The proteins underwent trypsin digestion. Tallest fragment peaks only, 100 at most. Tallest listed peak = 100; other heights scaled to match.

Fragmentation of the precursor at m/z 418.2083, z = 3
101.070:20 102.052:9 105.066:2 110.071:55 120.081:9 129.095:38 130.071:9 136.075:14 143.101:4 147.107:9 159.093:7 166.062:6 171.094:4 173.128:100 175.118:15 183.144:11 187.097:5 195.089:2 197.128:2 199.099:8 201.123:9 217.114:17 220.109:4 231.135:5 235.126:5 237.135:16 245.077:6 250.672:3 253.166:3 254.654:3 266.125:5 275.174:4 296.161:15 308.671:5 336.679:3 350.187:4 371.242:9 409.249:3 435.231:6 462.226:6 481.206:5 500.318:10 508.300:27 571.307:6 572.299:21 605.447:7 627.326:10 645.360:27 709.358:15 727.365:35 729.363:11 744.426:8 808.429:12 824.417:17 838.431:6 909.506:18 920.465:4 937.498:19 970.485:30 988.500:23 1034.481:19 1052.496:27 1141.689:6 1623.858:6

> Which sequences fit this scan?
{"SIEDVHHLM[Oxidation]R": "99%"}

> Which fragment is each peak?
173.13	a2
110.07	imm(H)
508.30	y4-CH4SO
1052.50	y8
645.36	y5-CH4SO
988.50	y8-CH4SO
572.30	y4
1034.48	y8-H2O
175.12	y1
709.36	y5
808.43	y6
201.12	b2
371.24	y3-CH4SO
744.43	y6-CH4SO
435.23	y3
462.23	y7^2+
481.21	internal-EDVH

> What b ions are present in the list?
b2.

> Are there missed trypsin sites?
No missed cleavages.